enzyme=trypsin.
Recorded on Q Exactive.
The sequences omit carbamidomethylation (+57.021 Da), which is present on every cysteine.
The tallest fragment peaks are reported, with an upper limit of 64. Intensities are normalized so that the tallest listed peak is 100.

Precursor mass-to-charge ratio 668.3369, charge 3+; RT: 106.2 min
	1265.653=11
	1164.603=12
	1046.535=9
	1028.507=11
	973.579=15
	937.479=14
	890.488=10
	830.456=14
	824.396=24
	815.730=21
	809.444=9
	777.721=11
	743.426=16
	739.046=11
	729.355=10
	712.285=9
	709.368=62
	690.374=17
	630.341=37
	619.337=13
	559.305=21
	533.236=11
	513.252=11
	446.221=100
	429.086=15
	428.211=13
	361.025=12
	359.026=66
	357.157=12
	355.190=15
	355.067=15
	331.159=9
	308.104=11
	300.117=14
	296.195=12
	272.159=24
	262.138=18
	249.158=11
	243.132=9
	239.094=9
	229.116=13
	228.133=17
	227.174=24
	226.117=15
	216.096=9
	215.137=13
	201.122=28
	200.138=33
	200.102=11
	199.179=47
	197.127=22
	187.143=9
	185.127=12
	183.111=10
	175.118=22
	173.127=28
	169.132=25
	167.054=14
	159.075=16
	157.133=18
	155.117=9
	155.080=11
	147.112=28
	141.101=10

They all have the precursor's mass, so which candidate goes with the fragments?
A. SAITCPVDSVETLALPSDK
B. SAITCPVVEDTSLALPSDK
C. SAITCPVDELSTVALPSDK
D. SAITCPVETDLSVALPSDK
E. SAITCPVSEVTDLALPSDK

Option B. Matched b and y ions stand at 10 for A, 12 for B, 10 for C, 9 for D and 10 for E.

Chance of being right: 99%
Ions assigned:
ion	m/z
y1+	147.112
b2+	159.075
y2+	262.138
b3+	272.159
int. PVV	296.195
int. PSD	300.117
y3-H2O+	331.159
int. CPV	357.157
y4-H2O+	428.211
y4+	446.221
b5+	533.236
y5+	559.305
y6+	630.341
b7+	729.355
y7+	743.426
y8+	830.456
y10+	1046.535